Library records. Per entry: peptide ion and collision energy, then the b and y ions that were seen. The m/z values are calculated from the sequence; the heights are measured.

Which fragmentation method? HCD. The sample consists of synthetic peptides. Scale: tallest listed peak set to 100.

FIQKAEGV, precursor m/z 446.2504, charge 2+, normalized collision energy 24
118.086 4 y1
175.108 10 y2
261.160 30 b2
316.174 2 y6(2+)
372.716 8 y7(2+)
375.187 1 y4
387.711 1 b7(2+)
389.218 4 b3
503.282 15 y5
588.350 2 b5
631.341 100 y6
717.393 8 b6
744.425 11 y7
774.414 6 b7

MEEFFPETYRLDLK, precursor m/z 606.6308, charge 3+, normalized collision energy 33
147.113 23 y1
260.197 74 y2
261.090 60 b2
375.224 2 y3
390.133 21 b3
454.764 3 y7(2+)
488.308 2 y4
519.285 2 y8(2+)
537.201 3 b4
567.811 100 y9(2+)
641.346 30 y10(2+)
644.409 3 y5
714.880 8 y11(2+)
779.401 11 y12(2+)
807.472 5 y6
843.922 6 y13(2+)
908.520 12 y7
1037.563 9 y8
1134.615 69 y9
1281.684 8 y10

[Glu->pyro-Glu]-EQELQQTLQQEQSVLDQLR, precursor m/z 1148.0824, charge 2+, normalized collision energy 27
175.119 33 y1
240.098 22 b2
288.203 23 y2
369.140 86 b3
416.262 35 y3
482.225 69 b4
531.289 78 y4
610.283 39 b5
644.373 100 y5
738.342 43 b6
743.441 26 y6
830.473 47 y7
839.389 59 b7
843.444 9 y14(2+)
907.474 13 y15(2+)
952.473 7 b8
958.532 37 y8
1080.532 5 b9
1087.574 57 y9
1208.591 20 b10
1215.633 68 y10
1337.633 18 b11
1343.691 91 y11
1456.775 54 y12
1557.823 56 y13
1685.882 28 y14
1813.940 7 y15

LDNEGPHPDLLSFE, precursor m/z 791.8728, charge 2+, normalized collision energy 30
148.060 37 y1
229.118 10 b2
295.129 100 y2
343.161 7 b3
382.161 19 y3
472.204 5 b4
488.212 3 b9(2+)
495.245 4 y4
529.225 1 b5
544.754 4 b10(2+)
601.296 4 b11(2+)
608.329 1 y5
644.812 10 b12(2+)
718.346 4 b13(2+)
735.331 7 y13(2+)
763.337 26 b7
820.409 7 y7
860.390 5 b8
975.417 16 b9
1054.520 4 y9
1088.501 35 b10
1111.542 14 y10
1201.585 70 b11
1240.584 3 y11
1288.617 45 b12
1354.627 6 y12
1435.685 6 b13
1469.654 4 y13

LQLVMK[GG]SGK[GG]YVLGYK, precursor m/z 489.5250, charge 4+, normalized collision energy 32
147.113 51 y1
240.644 5 y4(2+)
242.150 96 b2
310.176 22 y2
355.234 42 b3
367.198 81 y3
454.302 16 b4
480.282 100 y4
486.271 5 b8(2+)
492.779 5 y7(2+)
521.290 6 y8(2+)
564.806 7 y9(2+)
579.350 31 y5
585.343 8 b5
607.340 3 b9(2+)
685.875 12 y10(2+)
742.413 34 y6
751.395 12 y11(2+)
800.929 7 y12(2+)
1041.573 7 y8
1128.605 14 y9

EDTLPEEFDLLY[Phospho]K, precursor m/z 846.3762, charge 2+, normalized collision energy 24
245.077 3 b2
346.124 24 b3
390.142 4 y2
459.209 10 b4
503.227 3 y3
616.311 2 y4
617.276 35 y9(2+)
673.818 8 y10(2+)
731.338 3 y5
878.406 3 y6
1007.449 3 y7
1136.491 3 y8
1233.544 100 y9
1346.628 4 y10

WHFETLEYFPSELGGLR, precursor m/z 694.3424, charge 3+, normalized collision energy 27
175.119 2 y1
324.146 3 b2
345.224 1 y3
402.246 11 y4
414.732 62 y8(2+)
471.214 1 b3
472.219 5 b7(2+)
488.267 14 y9(2+)
515.330 9 y5
553.751 5 b8(2+)
600.257 2 b4
627.285 1 b9(2+)
644.373 6 y6
701.304 3 b5
731.405 15 y7
741.385 2 y13(2+)
814.388 6 b6
828.457 100 y8
943.431 29 b7
975.526 8 y9
1106.494 31 b8
1138.589 3 y10
1253.563 12 b9